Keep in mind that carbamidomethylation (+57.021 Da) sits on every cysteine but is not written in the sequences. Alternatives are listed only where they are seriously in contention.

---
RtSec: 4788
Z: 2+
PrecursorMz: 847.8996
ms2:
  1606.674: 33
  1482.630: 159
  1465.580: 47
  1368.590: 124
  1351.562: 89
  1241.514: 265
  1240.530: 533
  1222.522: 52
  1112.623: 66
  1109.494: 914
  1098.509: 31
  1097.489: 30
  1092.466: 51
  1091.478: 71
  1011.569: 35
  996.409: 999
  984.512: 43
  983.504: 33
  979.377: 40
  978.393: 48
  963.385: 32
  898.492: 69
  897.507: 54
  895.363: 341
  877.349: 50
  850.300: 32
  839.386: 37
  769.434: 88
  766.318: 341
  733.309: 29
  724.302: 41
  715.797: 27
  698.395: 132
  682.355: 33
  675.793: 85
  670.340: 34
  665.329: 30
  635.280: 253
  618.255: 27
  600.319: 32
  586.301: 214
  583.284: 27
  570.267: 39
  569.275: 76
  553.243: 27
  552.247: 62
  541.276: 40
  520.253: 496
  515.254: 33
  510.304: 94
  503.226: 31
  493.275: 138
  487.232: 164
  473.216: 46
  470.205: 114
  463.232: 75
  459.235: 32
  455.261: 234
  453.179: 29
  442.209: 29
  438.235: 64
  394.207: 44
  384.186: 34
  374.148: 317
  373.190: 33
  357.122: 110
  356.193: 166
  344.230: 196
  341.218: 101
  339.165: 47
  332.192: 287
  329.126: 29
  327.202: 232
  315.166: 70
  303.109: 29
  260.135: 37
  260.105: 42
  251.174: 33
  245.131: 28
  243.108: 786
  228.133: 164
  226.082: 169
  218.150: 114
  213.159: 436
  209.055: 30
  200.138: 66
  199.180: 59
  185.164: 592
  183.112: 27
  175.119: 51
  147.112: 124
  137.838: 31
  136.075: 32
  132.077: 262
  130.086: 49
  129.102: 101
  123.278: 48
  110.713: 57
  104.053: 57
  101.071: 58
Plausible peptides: {"VLNQMLTEMDGMNAK": "tentative", "VLNQMITEMDGMNAK": "tentative"}
Neutral mass: 1693.785 Da
Ion assignments, assuming the first:
101.071 imm(Q)
104.053 imm(M)
129.102 y1-18
130.086 y1-17
147.112 y1
185.164 a2
200.138 y2-18
213.159 b2
218.150 y2
228.133 internal LN
243.108 internal NQ
245.131 internal ML
260.105 internal QM
303.109 internal GMN
315.166 y3-17
327.202 b3
332.192 y3
356.193 internal LNQ
373.190 internal QML
374.148 internal NQM
438.235 b4-17
455.261 b4
463.232 y4
487.232 internal LNQM
503.226 y5-17
520.253 y5
569.275 b5-17
586.301 b5
618.255 y6-17
635.280 y6
675.793 y12-18^2
682.355 b6-17
733.309 y13-17^2
766.318 y7
839.386 precursor-17^2
877.349 y8-18
895.363 y8
978.393 y9-18
979.377 y9-17
996.409 y9
1091.478 y10-18
1092.466 y10-17
1109.494 y10
1222.522 y11-18
1240.530 y11
1351.562 y12-17
1368.590 y12
1482.630 y13

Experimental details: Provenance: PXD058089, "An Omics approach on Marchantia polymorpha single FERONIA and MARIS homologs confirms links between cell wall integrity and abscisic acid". Biological source: Marchantia polymorpha. Recorded for this sample: run type: fraction series; material: thallus with rhizoids; pooled conditions: Tak-1, Tak-2, Mpfer-1, Mpmri-1; extract: strong cation exchange fractionation; fraction: SCX fraction 7. Protease: trypsin. Instrument used: Q Exactive Plus. Fragmentation used: HCD.